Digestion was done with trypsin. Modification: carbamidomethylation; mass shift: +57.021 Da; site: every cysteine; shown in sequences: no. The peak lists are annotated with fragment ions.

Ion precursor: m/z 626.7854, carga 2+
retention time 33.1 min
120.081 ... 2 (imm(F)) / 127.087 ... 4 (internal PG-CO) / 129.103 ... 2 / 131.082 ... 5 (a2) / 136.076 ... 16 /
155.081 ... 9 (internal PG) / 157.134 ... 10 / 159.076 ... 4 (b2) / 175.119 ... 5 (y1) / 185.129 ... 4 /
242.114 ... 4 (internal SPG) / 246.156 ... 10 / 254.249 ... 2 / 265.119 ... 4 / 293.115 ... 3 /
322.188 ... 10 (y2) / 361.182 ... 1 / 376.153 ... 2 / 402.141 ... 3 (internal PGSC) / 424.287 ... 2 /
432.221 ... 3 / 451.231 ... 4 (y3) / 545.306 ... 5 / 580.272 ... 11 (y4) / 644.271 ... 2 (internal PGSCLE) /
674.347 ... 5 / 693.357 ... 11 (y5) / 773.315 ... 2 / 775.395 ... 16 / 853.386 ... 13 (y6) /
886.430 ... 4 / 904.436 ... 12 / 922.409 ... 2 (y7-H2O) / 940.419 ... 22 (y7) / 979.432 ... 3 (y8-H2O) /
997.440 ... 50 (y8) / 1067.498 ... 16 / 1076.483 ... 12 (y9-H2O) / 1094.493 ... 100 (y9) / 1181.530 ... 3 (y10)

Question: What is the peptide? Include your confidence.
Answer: {"ASPGSCLEEFR": "99%"}

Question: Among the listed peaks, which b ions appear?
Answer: b2.

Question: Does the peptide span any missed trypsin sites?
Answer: No missed cleavages.

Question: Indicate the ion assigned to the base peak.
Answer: That's y9 at m/z 1094.493, in other words the last 9 residues (PGSCLEEFR), charge 1+.

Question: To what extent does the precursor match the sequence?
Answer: The calculated value is m/z 626.7850, and the resulting error is +0.7 ppm.